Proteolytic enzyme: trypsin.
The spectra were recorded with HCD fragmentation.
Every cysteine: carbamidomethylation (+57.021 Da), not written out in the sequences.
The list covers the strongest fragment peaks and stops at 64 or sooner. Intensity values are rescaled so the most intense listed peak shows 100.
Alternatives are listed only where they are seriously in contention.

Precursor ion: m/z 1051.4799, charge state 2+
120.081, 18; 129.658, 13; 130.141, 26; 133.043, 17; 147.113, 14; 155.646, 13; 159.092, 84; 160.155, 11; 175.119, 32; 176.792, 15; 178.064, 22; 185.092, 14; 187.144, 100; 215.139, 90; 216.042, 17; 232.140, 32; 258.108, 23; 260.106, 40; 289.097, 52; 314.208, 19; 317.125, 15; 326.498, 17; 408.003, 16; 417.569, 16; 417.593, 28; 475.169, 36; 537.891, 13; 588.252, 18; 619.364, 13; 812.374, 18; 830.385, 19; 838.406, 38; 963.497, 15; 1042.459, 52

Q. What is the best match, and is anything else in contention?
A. TIVCQESELPDELLY[+79.9663]GR (0.99)

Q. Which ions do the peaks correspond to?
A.
Imm-C(cam) 133.043
y1 175.119
a2 187.144
b2 215.139
Imm-Y(ph) 216.042
y2 232.140
QE internal 258.108
VC internal 260.106
CQ internal 289.097
b3 314.208
y3 475.169
y4 588.252
y6-H2O 812.374
y6 830.385
y8 1042.459

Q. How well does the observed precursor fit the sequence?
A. The calculated m/z equals 1051.4792; accordingly, the error equals +0.6 ppm.

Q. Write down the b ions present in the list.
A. b2 and b3.

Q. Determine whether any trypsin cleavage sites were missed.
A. None.

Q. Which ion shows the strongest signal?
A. That peak, m/z 187.144, is a2: the first 2 residues (TI), charge 1+, minus CO.